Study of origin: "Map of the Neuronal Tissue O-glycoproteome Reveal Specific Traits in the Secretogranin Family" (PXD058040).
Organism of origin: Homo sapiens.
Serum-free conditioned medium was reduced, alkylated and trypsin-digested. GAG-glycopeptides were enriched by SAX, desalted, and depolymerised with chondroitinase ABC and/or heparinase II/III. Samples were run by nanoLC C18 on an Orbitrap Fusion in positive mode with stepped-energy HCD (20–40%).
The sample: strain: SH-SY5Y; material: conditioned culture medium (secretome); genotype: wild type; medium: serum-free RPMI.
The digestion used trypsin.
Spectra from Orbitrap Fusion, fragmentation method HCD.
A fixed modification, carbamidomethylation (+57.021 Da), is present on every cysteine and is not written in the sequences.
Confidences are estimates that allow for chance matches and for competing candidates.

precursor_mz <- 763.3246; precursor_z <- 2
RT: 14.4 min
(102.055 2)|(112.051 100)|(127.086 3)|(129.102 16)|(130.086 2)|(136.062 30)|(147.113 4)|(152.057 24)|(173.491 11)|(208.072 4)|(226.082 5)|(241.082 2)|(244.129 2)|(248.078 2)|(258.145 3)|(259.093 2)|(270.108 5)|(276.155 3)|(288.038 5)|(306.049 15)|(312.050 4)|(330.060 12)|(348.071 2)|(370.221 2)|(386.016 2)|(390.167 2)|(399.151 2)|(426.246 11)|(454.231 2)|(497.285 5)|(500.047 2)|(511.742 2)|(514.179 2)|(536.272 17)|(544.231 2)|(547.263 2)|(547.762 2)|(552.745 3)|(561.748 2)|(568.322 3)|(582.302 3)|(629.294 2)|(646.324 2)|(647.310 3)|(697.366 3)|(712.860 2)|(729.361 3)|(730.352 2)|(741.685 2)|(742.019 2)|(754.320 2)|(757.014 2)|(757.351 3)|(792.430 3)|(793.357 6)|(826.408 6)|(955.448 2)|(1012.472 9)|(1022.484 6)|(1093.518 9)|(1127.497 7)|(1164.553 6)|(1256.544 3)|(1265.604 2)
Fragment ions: 426.246 = y4 | 497.285 = y5 | 568.322 = y6 | 697.366 = y7 | 826.408 = y8 | 955.448 = y9 | 1012.472 = y10 | 1127.497 = y11 | 1256.544 = y12 | 270.108 = b3 | 399.151 = b4 | 514.179 = b5 | 127.086 = a2 | 754.320 = precursor-H2O++ | 102.055 = imm E
Possible peptides:
#1 GPDEDGEEEAAPGPR 0.99
PTMs: none | Formula: C61H92N18O28 | Calculated monoisotopic mass: 1524.6328 Da | Error: +1.2 ppm | Bond coverage: 9 of 14 | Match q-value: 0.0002 | Protein match: Protein tweety homolog 3 (TTYH3, Q9C0H2) | Location: 418-432 | Organism: Homo sapiens | Observed mass: 1524.635 Da